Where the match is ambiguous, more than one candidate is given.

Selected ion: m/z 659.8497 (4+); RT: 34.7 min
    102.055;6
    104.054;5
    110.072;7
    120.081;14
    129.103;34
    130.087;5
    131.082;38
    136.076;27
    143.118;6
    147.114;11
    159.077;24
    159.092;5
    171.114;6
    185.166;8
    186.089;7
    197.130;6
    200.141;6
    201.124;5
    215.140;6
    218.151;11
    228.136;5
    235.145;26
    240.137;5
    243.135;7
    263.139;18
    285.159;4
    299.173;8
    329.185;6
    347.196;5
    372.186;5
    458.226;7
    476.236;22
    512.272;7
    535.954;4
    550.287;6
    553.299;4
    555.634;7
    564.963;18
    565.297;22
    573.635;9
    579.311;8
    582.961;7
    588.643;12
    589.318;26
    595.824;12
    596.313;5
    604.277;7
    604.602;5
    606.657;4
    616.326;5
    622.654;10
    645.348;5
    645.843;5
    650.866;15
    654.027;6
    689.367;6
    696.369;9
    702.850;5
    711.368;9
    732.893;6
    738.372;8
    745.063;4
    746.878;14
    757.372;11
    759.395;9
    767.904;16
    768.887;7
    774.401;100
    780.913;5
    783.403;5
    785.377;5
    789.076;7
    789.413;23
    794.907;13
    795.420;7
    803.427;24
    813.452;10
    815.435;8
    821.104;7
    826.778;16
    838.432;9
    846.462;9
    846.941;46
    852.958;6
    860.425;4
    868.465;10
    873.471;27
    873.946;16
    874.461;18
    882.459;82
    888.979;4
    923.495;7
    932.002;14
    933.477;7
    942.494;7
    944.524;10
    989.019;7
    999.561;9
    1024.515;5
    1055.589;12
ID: SAIDTIREIKHAENNAVNAIEEAK (confidence 99%)
Modifications: none | Molecular formula: C111H186N34O40 | Share of listed intensity explained: 57% | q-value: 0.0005 | Taxon: Methanococcus maripaludis | Observed mass: 2635.370 Da | Order not fixed by the main ion series: S1-A2, D4-I9, K10-E13
Ions assigned: 102.06 is imm(E), 110.07 is imm(H), 129.10 is y1-H2O, 130.09 is y1-NH3, 131.08 is a2, 143.12 is int(AV-CO), 147.11 is y1, 159.08 is b2, 171.11 is int(AV), 186.09 is int(NA), 197.13 is int(TI-H2O), 200.14 is y2-H2O, 201.12 is y2-NH3, 215.14 is int(TI), 218.15 is y2, 243.14 is int(EI), 285.16 is int(NAV), 299.17 is int(NAI), 329.19 is y3-H2O, 347.20 is y3, 458.23 is y4-H2O, 476.24 is y4, 564.96 is b15³⁺, 565.30 is b15³⁺ iso1, 588.64 is b16³⁺, 589.32 is y5, 732.89 is b13²⁺, 757.37 is y7-NH3, 774.40 is y7, 780.91 is b14-H2O²⁺, 789.08 is y21³⁺, 826.78 is y22³⁺, 838.43 is b15-NH3²⁺, 846.94 is b15²⁺, 868.47 is b8-H2O, 873.47 is y8, 873.95 is b16-NH3²⁺, 882.46 is b16²⁺, 923.50 is b17-NH3²⁺, 932.00 is b17²⁺, 989.02 is b18²⁺, 999.56 is b9, 1024.52 is b19²⁺

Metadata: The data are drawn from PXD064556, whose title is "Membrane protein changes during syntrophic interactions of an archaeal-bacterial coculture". Species listed for the study: Nitratidesulfovibrio vulgaris str. Hildenborough and Methanococcus maripaludis S2. Experimental condition: treatment: monoculture; material: whole cells; medium: CCMA medium, anaerobic, 37 °C; time: stationary phase. Proteolysis: trypsin. The mass spectrometer used was Orbitrap Exploris 480, with HCD as the fragmentation method.